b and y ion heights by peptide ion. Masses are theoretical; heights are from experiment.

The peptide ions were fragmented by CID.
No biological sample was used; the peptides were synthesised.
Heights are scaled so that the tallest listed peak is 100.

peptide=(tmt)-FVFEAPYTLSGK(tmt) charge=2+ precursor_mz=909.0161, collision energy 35
376.276	6	y1
377.239	20	b1
433.297	7	y2
476.307	24	b2
520.329	14	y3
623.375	17	b3
633.413	9	y4
734.461	10	y5
752.418	72	b4
823.455	68	b5
897.524	3	y6
920.508	1	b6
994.577	100	y7
1065.614	48	y8
1083.571	6	b7
1184.619	6	b8
1194.657	20	y9
1297.703	5	b9
1341.725	35	y10
1384.735	4	b10
1440.794	19	y11
1441.756	3	b11

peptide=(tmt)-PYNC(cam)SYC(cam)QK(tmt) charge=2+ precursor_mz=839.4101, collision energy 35
376.276	61	y1
414.218	1	y4²⁺
490.286	46	b2
504.334	31	y2
537.749	2	y6²⁺
594.771	3	y7²⁺
604.329	63	b3
664.365	80	y3
676.302	6	y8²⁺
764.360	50	b4
827.428	33	y4
851.392	29	b5
914.460	85	y5
1014.455	57	b6
1074.491	89	y6
1174.486	39	b7
1188.534	100	y7
1302.544	50	b8
1351.597	26	y8

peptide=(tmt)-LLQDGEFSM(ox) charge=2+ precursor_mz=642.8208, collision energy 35
253.085	37	y2
343.254	10	b1
400.154	49	y3
456.338	13	b2
529.196	19	y4
584.397	19	b3
586.218	7	y5
699.424	7	b4
701.245	13	y6
756.445	6	b5
829.303	9	y7
885.488	90	b6
942.387	7	y8
1032.556	100	b7
1119.588	63	b8

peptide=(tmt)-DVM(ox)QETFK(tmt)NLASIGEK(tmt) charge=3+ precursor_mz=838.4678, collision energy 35
376.276	75	y1
562.340	100	y3
675.424	25	y4
709.443	25	y9²⁺
727.392	25	b8²⁺
762.456	75	y5
784.413	75	b9²⁺
876.474	75	b11²⁺
898.022	25	y12²⁺
919.990	50	b12²⁺
976.532	25	b13²⁺
1060.620	25	y8
1069.564	25	b15²⁺
1085.103	25	y15²⁺

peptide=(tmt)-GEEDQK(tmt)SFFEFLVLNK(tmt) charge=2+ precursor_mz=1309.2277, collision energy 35
376.276	8	y1
416.234	4	b2
490.319	26	y2
545.277	7	b3
603.403	49	y3
660.304	63	b4
690.364	5	b8²⁺
702.471	27	y4
763.898	7	b9²⁺
788.362	7	b5
815.555	18	y5
828.419	33	b10²⁺
901.954	29	b11²⁺
915.550	8	y11²⁺
958.496	57	b12²⁺
962.624	39	y6
979.579	100	y12²⁺
1008.030	27	b13²⁺
1037.093	21	y13²⁺
1064.572	8	b14²⁺
1091.666	19	y7
1101.614	21	y14²⁺
1121.593	20	b15²⁺
1145.620	32	b6
1166.135	7	y15²⁺
1232.652	36	b7
1238.735	24	y8
1379.721	15	b8
1385.803	15	y9
1472.835	31	y10
1526.789	18	b9
1655.832	35	b10
1802.900	22	b11
1830.093	7	y11
1915.984	27	b12
1958.151	20	y12

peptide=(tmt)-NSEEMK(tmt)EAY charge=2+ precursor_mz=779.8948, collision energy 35
344.213	8	b1
370.213	1	y4²⁺
431.245	6	b2
500.255	1	y6²⁺
560.288	13	b3
564.776	2	y7²⁺
589.318	27	b6²⁺
653.839	100	b7²⁺
689.330	92	b4
739.419	10	y4
820.371	7	b5
870.459	19	y5
999.502	14	y6
1128.544	7	y7
1215.576	12	y8

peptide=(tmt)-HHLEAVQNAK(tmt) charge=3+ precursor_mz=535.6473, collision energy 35
252.648	7	b2²⁺
281.182	3	y3²⁺
309.190	7	b3²⁺
345.211	10	y4²⁺
367.229	5	b1
373.711	17	b4²⁺
376.276	37	y1
394.745	7	y5²⁺
409.230	60	b5²⁺
430.264	5	y6²⁺
447.313	40	y2
458.764	52	b6²⁺
494.785	12	y7²⁺
504.288	37	b2
522.793	100	b7²⁺
551.327	2	y8²⁺
561.356	53	y3
579.815	40	b8²⁺
615.333	43	b9²⁺
617.372	7	b3
619.856	4	y9²⁺
689.414	37	y4
746.415	7	b4
788.483	7	y5
817.452	3	b5
859.520	4	y6
916.520	15	b6

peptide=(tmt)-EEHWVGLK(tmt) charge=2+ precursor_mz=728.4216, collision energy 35
359.213	26	b1
376.276	44	y1
406.200	1	b4²⁺
484.798	3	y6²⁺
488.255	60	b2
489.360	20	y2
546.381	100	y3
549.319	3	y7²⁺
625.314	55	b3
645.450	83	y4
811.394	56	b4
831.529	62	y5
910.462	62	b5
967.484	18	b6
968.588	59	y6
1080.568	30	b7
1097.630	25	y7

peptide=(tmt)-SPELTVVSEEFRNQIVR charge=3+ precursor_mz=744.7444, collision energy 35
274.187	2	y2
317.202	13	b1
387.271	2	y3
414.255	1	b2
466.775	27	y7²⁺
515.330	7	y4
531.296	14	y8²⁺
543.298	16	b3
595.817	2	y9²⁺
629.373	13	y5
639.333	6	y10²⁺
656.382	13	b4
688.868	3	y11²⁺
757.429	16	b5
785.474	1	y6
788.926	6	y13²⁺
802.430	10	b12²⁺
845.468	26	y14²⁺
856.498	19	b6
859.452	8	b13²⁺
909.989	9	y15²⁺
923.481	36	b14²⁺
932.542	5	y7
955.566	12	b7
958.515	100	y16²⁺
980.023	40	b15²⁺
1029.557	59	b16²⁺
1042.598	3	b8
1061.585	2	y8
1171.641	5	b9
1300.683	7	b10

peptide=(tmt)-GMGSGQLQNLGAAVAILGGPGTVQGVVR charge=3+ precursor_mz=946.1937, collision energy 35
274.187	1	y2
287.192	1	b1
329.206	1	y6²⁺
373.256	1	y3
379.730	1	y7²⁺
418.232	1	b2
430.277	11	y4
456.767	1	y9²⁺
475.254	3	b3
513.788	15	y11²⁺
558.336	17	y5
562.286	4	b4
570.330	4	y12²⁺
619.307	3	b5
626.872	11	y13²⁺
657.404	15	y6
662.391	4	y14²⁺
747.366	7	b6
758.452	26	y7
782.962	12	y17²⁺
811.473	8	y18²⁺
815.473	14	y8
860.450	7	b7
868.015	10	y19²⁺
912.526	83	y9
925.036	43	y20²⁺
969.548	79	y10
988.508	4	b8
989.066	7	y21²⁺
1026.569	100	y11
1102.551	4	b9
1109.637	6	y23²⁺
1138.148	1	y24²⁺
1139.653	14	y12
1181.664	21	y25²⁺
1210.174	10	y26²⁺
1215.635	12	b10
1252.737	17	y13
1272.657	3	b11
1275.695	4	y27²⁺
1323.774	4	y14
1343.694	7	b12
1414.731	7	b13
1493.880	1	y16
1513.799	6	b14
1564.917	3	y17
1584.837	3	b15
1697.921	4	b16
1735.022	6	y19
1811.005	3	b17
1868.026	3	b18